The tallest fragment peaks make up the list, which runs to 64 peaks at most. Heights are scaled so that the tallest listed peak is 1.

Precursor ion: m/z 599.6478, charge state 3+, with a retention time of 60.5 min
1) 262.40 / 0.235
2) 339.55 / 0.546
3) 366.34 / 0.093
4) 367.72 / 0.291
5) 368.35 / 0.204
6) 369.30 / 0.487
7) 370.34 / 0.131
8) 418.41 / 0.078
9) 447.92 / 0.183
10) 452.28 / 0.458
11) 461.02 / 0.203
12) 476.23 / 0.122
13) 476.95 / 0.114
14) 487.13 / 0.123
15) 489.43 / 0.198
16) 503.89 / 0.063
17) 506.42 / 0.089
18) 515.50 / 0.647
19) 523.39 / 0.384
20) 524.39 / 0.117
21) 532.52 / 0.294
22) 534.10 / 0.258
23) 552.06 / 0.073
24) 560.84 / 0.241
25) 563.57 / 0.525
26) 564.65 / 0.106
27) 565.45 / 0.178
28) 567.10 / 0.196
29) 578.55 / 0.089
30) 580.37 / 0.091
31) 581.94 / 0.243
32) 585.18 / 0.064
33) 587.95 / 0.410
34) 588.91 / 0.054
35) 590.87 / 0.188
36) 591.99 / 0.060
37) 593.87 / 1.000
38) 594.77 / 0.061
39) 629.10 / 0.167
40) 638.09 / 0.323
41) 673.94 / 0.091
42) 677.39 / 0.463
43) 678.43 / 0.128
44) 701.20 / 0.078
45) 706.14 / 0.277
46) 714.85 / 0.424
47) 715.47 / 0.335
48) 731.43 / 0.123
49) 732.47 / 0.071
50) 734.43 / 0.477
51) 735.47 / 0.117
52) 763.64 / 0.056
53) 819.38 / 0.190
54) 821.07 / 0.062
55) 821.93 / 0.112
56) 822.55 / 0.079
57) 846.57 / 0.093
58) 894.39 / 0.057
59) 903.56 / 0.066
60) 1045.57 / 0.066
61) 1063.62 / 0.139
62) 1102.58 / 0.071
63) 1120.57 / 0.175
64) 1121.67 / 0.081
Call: [TMTpro]-LALEDGC[Carbamidomethyl]GPGPGPPR
Assignment confidence: secure
Alternative assignments: none in contention
Modified residues: a TMTpro tag on the N-terminus and carbamidomethylation on C7 | Elemental formula: C71[13C]7H126N20[15N]2O24S | Calculated mass: 1795.9212 Da | Error: +0.2 ppm | Share of listed intensity explained: 65% | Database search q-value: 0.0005 | Protein match: E3 ubiquitin-protein ligase TRIM47 (TRIM47, Q96LD4) | Residues: 341-355 | Taxon: Homo sapiens | Precursor neutral mass: 1795.922 Da
Explained peaks: p-18^3+ at 593.87; y7^2+ at 339.55; y3 at 369.30; y8 at 734.43; y7 at 677.39; b6^2+ at 452.28; b12^2+ at 714.85; y5 at 523.39; b10^2+ at 638.09; b7^2+ at 532.52; y8^2+ at 367.72; b12-18^2+ at 706.14; y11^2+ at 534.10; b8^2+ at 560.84; y5^2+ at 262.40; b2 at 489.43; y9^2+ at 447.92; b8 at 1120.57; b10-18^2+ at 629.10; b7 at 1063.62; y3 13C at 370.34; y7 13C at 678.43; b4 at 731.43; y10^2+ at 476.23; y8 13C at 735.47; y5 13C at 524.39; b5 at 846.57; y6 at 580.37; b8 13C at 1121.67; b1 at 418.41; b8-18^2+ at 552.06; b4 13C at 732.47; b8-18 at 1102.58; b6 at 903.56; b7-18 at 1045.57; y9 at 894.39; b13^2+ at 763.64

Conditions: The sample was taken from Homo sapiens. Conditions of this sample: material: cultured cells; health: pancreatic ductal adenocarcinoma (KRAS mutant); extract: total peptides (global proteome); multiplexed conditions: SCH772984 1 uM vs vehicle (DMSO), 1 h and 24 h; fraction: 15. The protease used was trypsin. Acquired on Orbitrap Fusion Lumos with CID. Expect fragment mass errors of up to 0.5 m/z.